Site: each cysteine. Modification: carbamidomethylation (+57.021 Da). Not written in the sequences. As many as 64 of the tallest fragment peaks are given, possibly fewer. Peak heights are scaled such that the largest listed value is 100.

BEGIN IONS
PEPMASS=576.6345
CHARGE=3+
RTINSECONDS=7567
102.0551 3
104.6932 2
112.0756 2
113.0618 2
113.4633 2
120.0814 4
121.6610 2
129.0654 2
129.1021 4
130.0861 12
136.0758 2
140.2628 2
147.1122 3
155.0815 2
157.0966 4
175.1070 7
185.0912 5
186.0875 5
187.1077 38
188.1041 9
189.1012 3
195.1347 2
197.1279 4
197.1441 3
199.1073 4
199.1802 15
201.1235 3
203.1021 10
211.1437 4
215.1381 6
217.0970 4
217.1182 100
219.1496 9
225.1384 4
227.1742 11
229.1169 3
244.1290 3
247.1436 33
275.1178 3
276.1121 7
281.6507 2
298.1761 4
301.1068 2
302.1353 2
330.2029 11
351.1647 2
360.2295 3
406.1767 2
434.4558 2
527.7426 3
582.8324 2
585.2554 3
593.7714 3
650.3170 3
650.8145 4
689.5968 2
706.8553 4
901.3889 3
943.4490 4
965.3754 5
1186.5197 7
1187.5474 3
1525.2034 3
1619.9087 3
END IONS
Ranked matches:
1. TTILIDQGDADKFYK: very likely
Modifications: none | Calculated mass: 1726.8778 Da | Bonds covered: 6 of 14 | Taxon: Physcomitrium patens | Residues whose order the peaks leave open: D6-Q7, G8-Y14
Peak assignments:
m/z 147.11: y1
m/z 943.45: y8
m/z 593.77: y10^2
m/z 650.32: y11^2
m/z 706.86: y12^2
m/z 203.10: b2
m/z 129.10: y1-H2O
m/z 130.09: y1-NH3
m/z 527.74: y9-NH3^2
m/z 585.26: y10-NH3^2
m/z 185.09: b2-H2O
m/z 298.18: b3-H2O
m/z 175.11: a2
m/z 120.08: immonium F
m/z 136.08: immonium Y
m/z 650.81: y11^2 M+1

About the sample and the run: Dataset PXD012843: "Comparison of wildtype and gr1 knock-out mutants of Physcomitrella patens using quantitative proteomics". Taxon: Physcomitrium patens. Sample details: material: protonema; treatment: high light; time: 1 h; mixed genotypes: wild type background (plastid roGFP2 sensor line) and gr1 knockout. The peptides result from digestion with trypsin. Spectra were recorded on Q Exactive using HCD fragmentation.